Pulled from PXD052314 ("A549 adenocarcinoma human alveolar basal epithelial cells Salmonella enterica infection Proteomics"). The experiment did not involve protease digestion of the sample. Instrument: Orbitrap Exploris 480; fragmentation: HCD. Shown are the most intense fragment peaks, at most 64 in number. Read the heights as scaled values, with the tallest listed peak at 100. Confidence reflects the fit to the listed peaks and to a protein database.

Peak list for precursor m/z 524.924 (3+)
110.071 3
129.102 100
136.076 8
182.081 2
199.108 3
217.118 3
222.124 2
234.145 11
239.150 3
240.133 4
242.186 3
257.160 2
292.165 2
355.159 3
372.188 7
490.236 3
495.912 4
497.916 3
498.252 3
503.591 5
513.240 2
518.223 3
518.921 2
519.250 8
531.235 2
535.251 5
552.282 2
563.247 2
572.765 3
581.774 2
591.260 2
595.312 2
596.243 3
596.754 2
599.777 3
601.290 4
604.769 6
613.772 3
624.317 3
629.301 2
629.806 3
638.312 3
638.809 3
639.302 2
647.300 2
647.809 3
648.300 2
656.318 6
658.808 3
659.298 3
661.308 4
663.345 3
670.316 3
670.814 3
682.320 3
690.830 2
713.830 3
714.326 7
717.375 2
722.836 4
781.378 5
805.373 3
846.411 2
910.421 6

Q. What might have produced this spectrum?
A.
* KQDYKEGEM(ox)TLKS (0.99)

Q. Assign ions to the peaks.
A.
- 234.145: y2
- 519.250: precursor-NH3+++
- 136.076: immonium Y
- 372.188: b3
- 714.326: y12-NH3++
- 604.769: b10-H2O++
- 910.421: y8
- 503.591: precursor-CH4SO+++
- 781.378: y7
- 535.251: b4
- 240.133: b2-NH3
- 722.836: y12++
- 661.308: b11-H2O++
- 601.290: y10++
- 663.345: b5
- 658.808: y11++
- 613.772: b10++
- 670.814: b11++ iso1
- 518.223: b4-NH3
- 713.830: y12-H2O++
- 670.316: b11++
- 355.159: b3-NH3
- 239.150: b2-H2O
- 217.118: y2-NH3
- 518.921: precursor-H2O+++
- 257.160: b2
- 595.312: y5
- 563.247: b9++
- 717.375: y7-CH4SO